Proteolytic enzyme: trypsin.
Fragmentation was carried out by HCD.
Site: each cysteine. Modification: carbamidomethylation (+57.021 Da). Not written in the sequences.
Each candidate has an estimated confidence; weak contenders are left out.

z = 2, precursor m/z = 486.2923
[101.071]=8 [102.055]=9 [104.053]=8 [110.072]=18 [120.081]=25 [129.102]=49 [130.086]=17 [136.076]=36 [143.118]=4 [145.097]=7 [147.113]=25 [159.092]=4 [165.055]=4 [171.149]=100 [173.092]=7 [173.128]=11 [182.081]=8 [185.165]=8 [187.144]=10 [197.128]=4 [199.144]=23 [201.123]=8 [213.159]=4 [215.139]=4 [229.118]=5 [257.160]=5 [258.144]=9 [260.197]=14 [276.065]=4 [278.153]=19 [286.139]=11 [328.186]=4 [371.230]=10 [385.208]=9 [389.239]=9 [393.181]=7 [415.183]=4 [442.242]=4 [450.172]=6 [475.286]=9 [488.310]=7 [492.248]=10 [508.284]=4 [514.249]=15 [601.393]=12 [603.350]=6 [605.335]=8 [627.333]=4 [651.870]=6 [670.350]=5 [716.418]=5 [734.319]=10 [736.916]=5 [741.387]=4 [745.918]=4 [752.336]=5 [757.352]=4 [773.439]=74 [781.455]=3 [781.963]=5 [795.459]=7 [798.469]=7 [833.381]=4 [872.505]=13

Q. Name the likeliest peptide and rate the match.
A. VVGDLVEIK (prob. 99%)

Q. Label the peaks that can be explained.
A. 102.055 -> immonium E | 129.102 -> y1-H2O | 130.086 -> y1-NH3 | 147.113 -> y1 | 171.149 -> a2 | 185.165 -> int. LV-CO | 199.144 -> b2 | 201.123 -> int. DL-CO | 213.159 -> int. LV | 229.118 -> int. DL | 260.197 -> y2 | 286.139 -> int. GDL | 328.186 -> int. DLV | 371.230 -> y3-H2O | 385.208 -> int. VGDL | 389.239 -> y3 | 488.310 -> y4 | 601.393 -> y5 | 716.418 -> y6 | 773.439 -> y7 | 872.505 -> y8

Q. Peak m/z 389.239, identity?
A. The peak at m/z 389.239 is y3: the last 3 residues (EIK), charge 1+.

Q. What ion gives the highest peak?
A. Ion: a2. m/z: 171.149. Corresponds to the first 2 residues (VV), charge 1+, minus CO.